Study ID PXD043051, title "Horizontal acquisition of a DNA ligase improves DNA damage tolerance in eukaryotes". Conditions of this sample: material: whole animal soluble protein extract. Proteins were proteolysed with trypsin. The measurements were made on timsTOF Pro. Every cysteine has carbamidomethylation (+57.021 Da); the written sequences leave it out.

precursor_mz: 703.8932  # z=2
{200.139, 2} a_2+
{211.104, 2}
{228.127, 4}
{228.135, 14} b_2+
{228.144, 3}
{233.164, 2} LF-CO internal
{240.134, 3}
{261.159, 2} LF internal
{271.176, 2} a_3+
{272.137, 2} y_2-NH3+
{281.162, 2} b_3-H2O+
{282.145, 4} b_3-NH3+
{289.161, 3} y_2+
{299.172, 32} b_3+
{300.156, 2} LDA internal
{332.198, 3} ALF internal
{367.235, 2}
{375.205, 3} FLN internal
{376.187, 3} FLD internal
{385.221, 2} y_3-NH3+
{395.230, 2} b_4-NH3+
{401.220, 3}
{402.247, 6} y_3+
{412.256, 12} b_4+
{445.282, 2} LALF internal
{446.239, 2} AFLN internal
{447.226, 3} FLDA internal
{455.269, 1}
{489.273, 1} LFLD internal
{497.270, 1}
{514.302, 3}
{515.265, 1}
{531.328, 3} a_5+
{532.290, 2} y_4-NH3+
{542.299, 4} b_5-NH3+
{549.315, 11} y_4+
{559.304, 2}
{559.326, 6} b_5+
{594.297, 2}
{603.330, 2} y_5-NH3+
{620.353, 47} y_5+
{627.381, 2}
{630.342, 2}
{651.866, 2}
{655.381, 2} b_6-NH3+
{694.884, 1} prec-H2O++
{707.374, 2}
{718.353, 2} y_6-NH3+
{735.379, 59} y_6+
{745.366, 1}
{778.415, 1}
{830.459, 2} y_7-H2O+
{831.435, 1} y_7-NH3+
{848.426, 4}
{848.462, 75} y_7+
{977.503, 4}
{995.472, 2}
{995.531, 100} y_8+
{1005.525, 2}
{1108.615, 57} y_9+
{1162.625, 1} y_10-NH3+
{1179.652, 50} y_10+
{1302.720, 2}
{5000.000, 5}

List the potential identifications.
NLALFLDAFLNR, probability 0.99

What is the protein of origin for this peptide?
Uncharacterized protein (EDS130_LOCUS188, A0A813MEB9, Adineta ricciae), residues 225 to 236 (not unique: other genes encoding it, 5).

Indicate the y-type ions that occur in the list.
y2, y3, y4, y5, y6, y7, y8, y9 and y10.

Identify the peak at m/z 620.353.
Peak m/z 620.353 -> y_5+: the last 5 residues (AFLNR), charge 1+.

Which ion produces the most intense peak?
m/z 995.531 is labelled y_8+, which refers to the last 8 residues (FLDAFLNR), charge 1+.